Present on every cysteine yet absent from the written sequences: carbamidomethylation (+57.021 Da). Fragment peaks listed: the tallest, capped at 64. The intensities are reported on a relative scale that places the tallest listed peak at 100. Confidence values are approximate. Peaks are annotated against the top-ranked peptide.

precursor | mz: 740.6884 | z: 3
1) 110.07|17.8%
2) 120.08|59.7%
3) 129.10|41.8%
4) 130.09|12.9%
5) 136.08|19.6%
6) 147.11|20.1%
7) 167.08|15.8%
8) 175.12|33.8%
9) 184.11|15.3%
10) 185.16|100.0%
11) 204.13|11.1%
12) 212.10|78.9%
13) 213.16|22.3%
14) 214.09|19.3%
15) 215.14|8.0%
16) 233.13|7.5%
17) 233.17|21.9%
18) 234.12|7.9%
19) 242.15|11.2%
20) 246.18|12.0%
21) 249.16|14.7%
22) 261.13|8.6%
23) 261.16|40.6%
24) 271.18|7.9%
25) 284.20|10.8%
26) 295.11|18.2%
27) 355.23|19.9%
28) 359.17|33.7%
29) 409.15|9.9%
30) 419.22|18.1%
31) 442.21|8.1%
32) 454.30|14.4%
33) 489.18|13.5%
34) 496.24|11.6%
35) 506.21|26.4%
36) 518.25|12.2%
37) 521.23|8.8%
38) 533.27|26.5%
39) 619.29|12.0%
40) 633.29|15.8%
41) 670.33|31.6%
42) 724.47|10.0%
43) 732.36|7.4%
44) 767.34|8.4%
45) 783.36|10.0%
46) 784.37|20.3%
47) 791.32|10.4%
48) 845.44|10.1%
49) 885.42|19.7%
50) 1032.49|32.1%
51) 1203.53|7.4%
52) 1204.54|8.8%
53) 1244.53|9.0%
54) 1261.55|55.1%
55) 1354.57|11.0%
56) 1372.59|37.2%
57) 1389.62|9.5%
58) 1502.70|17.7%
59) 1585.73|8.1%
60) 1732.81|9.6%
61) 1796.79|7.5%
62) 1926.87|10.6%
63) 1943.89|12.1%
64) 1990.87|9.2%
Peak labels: 110.07 H immonium; 120.08 F immonium; 129.10 y1-H2O; 130.09 y1-NH3; 147.11 y1; 184.11 internal PN-CO; 185.16 a2; 204.13 y2; 212.10 internal PN; 213.16 b2; 242.15 internal LQ; 261.16 y3; 295.11 internal FM[+15.9949]; 359.17 internal PNF; 409.15 internal NFM[+15.9949]; 419.22 y5; 506.21 internal PNFM[+15.9949]; 533.27 y6; 619.29 internal PNFM[+15.9949]L; 670.33 y7; 767.34 y8-NH3; 784.37 y8; 885.42 y9; 1032.49 y10; 1204.54 y12; 1244.53 y13-NH3; 1261.55 y13; 1372.59 y14-NH3; 1389.62 y14; 1502.70 y15; 1585.73 y16-CH4SO; 1732.81 y17-CH4SO; 1796.79 y17; 1943.89 y19-CH4SO; 1990.87 y19-NH3
Best hit: VIPNFM[+15.9949]LQGGDFTNHNGTGGK - secure
Modified residues: oxidation on M6; Elemental formula: C96H146N28O31S; Calculated monoisotopic mass: 2219.0430 Da; Share of listed intensity explained: 70%; Cleavages seen: 15 of 20; Observed mass: 2219.043 Da; Order not shown by the fragments: V1-I2, P3-N4, F5-M6, G10-D11, G17-T18

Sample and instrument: The study's record names Spodoptera frugiperda and Trichoplusia ni. Recorded for this sample: strain: Sf21; material: cells; extract: tryptic peptides, high pH reversed-phase prefractionated; method: MaxQuant Andromeda peak list, HCD FTMS. Proteins were subjected to digestion with trypsin. Peaks come from MaxQuant's processed lists, in which most multiply charged fragments are given as 1+.